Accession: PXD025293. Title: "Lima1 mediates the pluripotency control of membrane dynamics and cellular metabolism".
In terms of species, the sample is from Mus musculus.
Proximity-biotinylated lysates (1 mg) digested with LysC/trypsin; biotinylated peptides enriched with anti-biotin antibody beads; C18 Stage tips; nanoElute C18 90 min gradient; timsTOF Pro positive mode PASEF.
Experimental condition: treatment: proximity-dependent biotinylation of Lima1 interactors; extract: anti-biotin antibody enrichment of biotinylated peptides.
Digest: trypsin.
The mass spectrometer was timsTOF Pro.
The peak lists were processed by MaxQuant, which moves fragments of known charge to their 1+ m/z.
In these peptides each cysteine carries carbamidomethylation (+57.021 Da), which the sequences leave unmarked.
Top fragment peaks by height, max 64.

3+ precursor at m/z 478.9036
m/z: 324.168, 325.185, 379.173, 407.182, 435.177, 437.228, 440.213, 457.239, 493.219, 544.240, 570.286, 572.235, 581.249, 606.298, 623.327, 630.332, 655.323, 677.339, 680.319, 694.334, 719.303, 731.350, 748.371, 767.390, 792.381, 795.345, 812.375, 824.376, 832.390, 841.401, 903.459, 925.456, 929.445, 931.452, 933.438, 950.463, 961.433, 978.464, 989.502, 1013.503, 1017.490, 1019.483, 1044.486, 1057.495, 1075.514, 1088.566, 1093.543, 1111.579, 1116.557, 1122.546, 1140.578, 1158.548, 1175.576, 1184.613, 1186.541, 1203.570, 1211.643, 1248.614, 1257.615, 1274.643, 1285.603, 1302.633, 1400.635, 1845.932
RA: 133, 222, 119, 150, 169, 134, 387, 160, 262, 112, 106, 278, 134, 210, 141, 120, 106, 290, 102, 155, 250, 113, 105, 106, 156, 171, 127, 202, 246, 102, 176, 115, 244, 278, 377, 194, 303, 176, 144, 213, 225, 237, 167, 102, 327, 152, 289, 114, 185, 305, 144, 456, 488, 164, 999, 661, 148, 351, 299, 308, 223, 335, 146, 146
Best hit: WSVHIAM(ox)HPQVN (0.99)
Modifications: oxidation on M7
Formula: C64H95N19O17S
Calculated monoisotopic mass: 1433.6874 Da
Mass error: +1.1 ppm
Explained intensity: 44%
Taxon: Mus musculus
Precursor neutral mass: 1433.689 Da
Specificity: one end was not made by the enzyme
Fragment ions: 324.168 int(SVH); 325.185 int(PQV); 440.213 y4-NH3; 457.239 y4; 623.327 b5; 677.339 y6-CH4SO; 748.371 y7-CH4SO; 795.345 y7-NH3; 812.375 y7; 841.401 b7; 925.456 y8; 950.463 a8; 978.464 b8; 1057.495 b9-H2O; 1075.514 b9; 1175.576 a10; 1184.613 y11-CH4SO; 1186.541 b10-NH3; 1203.570 b10; 1248.614 y11; 1274.643 a11; 1285.603 b11-NH3; 1302.633 b11